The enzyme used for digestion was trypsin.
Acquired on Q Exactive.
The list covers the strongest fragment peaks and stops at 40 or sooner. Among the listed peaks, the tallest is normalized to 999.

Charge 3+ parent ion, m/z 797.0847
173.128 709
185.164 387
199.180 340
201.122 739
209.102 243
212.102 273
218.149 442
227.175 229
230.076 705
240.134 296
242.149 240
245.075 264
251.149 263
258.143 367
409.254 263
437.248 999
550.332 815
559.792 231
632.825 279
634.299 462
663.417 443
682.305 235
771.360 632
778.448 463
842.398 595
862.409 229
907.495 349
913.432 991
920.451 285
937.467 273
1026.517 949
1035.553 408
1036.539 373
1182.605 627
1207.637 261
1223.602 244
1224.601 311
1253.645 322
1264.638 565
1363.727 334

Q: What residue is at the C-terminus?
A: Alanine (A)

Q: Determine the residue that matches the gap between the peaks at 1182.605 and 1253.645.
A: The gap amounts to 71.040; the matching residue is alanine (A) at residue mass 71.037.

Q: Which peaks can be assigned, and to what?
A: 173.128 = a2, 199.180 = IL-CO internal, 201.122 = b2, 209.102 = y4-NH3++, 218.149 = y2, 227.175 = IL internal, 240.134 = EK-H2O internal, 245.075 = DE internal, 251.149 = HI internal, 258.143 = EK internal, 409.254 = a4, 437.248 = b4, 550.332 = b5, 559.792 = b10-H2O++, 632.825 = b12++, 634.299 = y6, 663.417 = b6, 771.360 = y7, 778.448 = b7, 842.398 = y8, 907.495 = b8, 913.432 = y9, 920.451 = y18++, 1026.517 = y10, 1035.553 = b9, 1182.605 = y12, 1207.637 = b11, 1253.645 = y13, 1264.638 = b12, 1363.727 = b13

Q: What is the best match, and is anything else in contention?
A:
#1 SIVHILDEQTAGVIAAHAESEKA [99%]

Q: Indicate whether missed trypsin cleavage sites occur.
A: Missed sites: 1, after K22.

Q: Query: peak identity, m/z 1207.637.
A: At m/z 1207.637 the ion is b11, which denotes the first 11 residues (SIVHILDEQTA), charge 1+.